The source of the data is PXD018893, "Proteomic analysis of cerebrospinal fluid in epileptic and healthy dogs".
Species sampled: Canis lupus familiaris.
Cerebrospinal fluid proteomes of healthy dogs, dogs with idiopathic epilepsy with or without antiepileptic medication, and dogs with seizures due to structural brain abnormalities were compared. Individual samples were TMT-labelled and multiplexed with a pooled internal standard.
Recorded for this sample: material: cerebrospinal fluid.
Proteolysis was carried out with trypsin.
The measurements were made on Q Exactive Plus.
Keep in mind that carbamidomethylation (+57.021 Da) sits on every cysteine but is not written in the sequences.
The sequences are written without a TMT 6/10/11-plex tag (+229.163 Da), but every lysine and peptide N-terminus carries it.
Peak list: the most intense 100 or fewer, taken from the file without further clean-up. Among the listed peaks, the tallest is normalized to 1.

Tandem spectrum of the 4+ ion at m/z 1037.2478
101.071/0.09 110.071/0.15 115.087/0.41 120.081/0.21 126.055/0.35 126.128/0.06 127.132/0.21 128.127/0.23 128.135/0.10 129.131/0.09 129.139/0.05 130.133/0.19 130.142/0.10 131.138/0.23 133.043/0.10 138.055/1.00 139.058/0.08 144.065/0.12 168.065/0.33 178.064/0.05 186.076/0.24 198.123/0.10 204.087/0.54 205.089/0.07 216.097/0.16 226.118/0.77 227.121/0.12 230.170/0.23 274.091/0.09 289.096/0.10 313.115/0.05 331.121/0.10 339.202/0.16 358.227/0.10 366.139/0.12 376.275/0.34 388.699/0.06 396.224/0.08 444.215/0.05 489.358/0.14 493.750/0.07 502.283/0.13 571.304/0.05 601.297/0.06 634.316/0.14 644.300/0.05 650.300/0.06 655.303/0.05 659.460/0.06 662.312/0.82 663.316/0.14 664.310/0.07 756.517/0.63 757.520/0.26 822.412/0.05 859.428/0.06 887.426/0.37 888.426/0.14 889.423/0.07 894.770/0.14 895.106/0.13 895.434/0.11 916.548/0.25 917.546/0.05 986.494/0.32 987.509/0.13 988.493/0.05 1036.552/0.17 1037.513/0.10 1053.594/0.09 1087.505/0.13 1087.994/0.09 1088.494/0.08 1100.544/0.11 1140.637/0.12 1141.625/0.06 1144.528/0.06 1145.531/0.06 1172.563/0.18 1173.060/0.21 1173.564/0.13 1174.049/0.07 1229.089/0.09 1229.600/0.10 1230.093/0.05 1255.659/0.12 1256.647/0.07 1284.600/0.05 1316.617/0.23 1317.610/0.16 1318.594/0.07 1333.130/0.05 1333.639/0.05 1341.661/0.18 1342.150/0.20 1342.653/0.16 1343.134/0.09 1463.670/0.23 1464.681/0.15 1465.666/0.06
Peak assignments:
y1 +K 376.28
y2 +L 489.36
y4 +GL 659.46
y5 +P 756.52
y6 +C 916.55
y7 +H 1053.59
y8 +S 1140.64
y9 +D 1255.66
y16++ 1087.51
y18++ +GL 1172.56
y19++ +L 1229.09
y21++ +PQ 1341.66
y21+++ 894.77
b1 +Q 358.23
b3 +GS 502.28
b4 +C 662.31
b6 +PQ 887.43
b7 +V 986.49
b8 +N 1100.54
b10 +TD 1316.62
b11 +F 1463.67
y20-NH3++ 1284.60
y21-NH3++ 1333.13
b4-H2O 644.30
a4 634.32
a6 859.43
int(PQ-CO) 198.12
int(NT) 216.10
int(PQ) 226.12
int(CQ) 289.10
int(PQL) 339.20
int(PQLG) 396.22
int(PQVNTD) 655.30
imm Q 101.07
imm H 110.07
imm F 120.08
imm C(cam) 133.04
intact tag 230.17
tag reporter 126.13
tag reporter 127.13
tag reporter 128.13
tag reporter 128.14
tag reporter 129.13
tag reporter 129.14
tag reporter 130.13
tag reporter 130.14
tag reporter 131.14
int(PQ) isotope 227.12
b4 isotope 663.32
y5 isotope 757.52
b6 isotope 888.43
b6 2nd isotope 889.42
y21+++ isotope 895.11
y21+++ 2nd isotope 895.43
y6 isotope 917.55
y18++ isotope 1173.06
y18++ 2nd isotope 1173.56
y19++ isotope 1229.60
y19++ 2nd isotope 1230.09
b10 isotope 1317.61
y21-NH3++ isotope 1333.64
b11 isotope 1464.68
Top candidate: QGSCPQVNTDFPQLGLCQDQCQVDSHCPGLLK as its M+1 isotope - probable, 90%
Theoretical neutral mass: 4143.9640 Da
Share of listed intensity explained: 65%
Measured neutral mass: 4144.962 Da (M+1 peak)
Residues the ladder does not order: G2-S3, P5-Q6, T9-D10, P12-Q13, G15-L16, C17-V23, G29-L30